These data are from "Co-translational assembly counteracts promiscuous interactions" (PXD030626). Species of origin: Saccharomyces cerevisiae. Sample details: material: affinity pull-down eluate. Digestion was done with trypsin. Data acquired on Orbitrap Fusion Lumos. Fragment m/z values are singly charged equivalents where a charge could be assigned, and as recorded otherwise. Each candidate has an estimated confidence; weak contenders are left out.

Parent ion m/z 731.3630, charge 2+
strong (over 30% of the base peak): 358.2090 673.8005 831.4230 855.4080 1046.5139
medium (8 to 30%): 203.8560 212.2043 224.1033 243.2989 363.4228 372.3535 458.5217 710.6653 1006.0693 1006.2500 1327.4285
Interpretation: VTTNSQGSSLEPNK [60%]
Peak identities: 358.2090: y3; 831.4230: y8; 1046.5139: y10